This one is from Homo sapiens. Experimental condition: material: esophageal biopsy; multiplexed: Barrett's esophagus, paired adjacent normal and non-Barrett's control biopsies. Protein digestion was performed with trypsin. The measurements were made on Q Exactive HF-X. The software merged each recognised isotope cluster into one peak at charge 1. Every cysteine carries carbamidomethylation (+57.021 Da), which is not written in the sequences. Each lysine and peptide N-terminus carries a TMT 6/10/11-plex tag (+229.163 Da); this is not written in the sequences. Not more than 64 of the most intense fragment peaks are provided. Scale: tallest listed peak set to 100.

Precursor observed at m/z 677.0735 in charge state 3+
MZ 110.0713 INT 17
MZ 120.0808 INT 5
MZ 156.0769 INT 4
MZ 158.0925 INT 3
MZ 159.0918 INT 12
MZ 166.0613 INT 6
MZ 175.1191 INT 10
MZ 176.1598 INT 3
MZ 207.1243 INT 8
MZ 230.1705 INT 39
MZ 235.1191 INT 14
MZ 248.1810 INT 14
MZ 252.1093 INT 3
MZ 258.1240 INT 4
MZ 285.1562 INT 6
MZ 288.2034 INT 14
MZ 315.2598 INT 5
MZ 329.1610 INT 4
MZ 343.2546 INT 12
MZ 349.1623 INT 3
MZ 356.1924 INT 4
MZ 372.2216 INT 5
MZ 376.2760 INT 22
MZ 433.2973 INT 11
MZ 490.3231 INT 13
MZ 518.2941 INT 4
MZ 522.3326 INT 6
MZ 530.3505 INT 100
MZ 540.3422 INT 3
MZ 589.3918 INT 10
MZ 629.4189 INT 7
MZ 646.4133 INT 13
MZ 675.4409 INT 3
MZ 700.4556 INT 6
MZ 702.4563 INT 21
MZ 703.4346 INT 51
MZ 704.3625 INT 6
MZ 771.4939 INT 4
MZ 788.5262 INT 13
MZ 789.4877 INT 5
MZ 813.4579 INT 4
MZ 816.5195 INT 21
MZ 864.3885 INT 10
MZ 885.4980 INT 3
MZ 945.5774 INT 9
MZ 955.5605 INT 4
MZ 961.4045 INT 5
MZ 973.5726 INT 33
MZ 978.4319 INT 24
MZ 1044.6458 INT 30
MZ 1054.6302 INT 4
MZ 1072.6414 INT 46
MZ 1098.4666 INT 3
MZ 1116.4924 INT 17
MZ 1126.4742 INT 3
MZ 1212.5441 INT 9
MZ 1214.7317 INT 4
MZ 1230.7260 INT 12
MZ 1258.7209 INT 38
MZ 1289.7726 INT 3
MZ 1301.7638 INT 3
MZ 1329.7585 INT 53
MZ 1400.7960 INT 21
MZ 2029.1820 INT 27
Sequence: KDSPSVWAAVPGK (secure)
Explained intensity: 56% | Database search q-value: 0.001 | From protein: Profilin-1 (PFN1, P07737) | Location: 26-38 | Protein's organism: Homo sapiens | Precursor neutral mass: 2028.199 Da | Order not shown by the fragments: K1-D2, P4-S5
Peak labels: [(530.35, "y3"), (1329.76, "b8"), (1072.64, "b6"), (230.17, "whole tag"), (1258.72, "b7"), (973.57, "b5"), (1044.65, "a6"), (376.28, "y1"), (1400.80, "b9"), (702.46, "b2"), (1230.73, "a7"), (159.09, "immonium W"), (433.30, "y2"), (945.58, "a5"), (629.42, "y4"), (700.46, "y5"), (789.49, "b3"), (329.16, "internal-WAA"), (955.56, "b5-H2O"), (771.49, "y6"), (258.12, "internal-WA"), (1054.63, "b6-H2O"), (1301.76, "a8")]